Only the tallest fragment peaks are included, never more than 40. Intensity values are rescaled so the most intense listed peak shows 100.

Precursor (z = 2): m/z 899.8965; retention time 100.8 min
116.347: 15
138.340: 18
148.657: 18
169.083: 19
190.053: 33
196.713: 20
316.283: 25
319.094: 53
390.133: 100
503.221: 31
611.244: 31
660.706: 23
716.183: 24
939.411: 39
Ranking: {"(+42.01)-M(+15.99)EAIDELSQLSDSM(+15.99)R": "good"}
Chemical formula: C71H119N19O31S2; Share of listed intensity explained: 64%; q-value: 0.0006; Measured neutral mass: 1797.778 Da; Residues whose order the peaks leave open: D5-L7, S8-L10, S11-R15
Identified fragments: [(390.133, "b3"), (319.094, "b2"), (939.411, "y8"), (190.053, "b1"), (503.221, "b4"), (611.244, "y5")]

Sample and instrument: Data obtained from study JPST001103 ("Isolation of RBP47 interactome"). Material from Arabidopsis thaliana was analysed. The sample: material: leaf; extract: anti-GFP immunoprecipitate, on-bead tryptic digest. Proteins were subjected to digestion with trypsin. The instrument in this experiment was LTQ Orbitrap.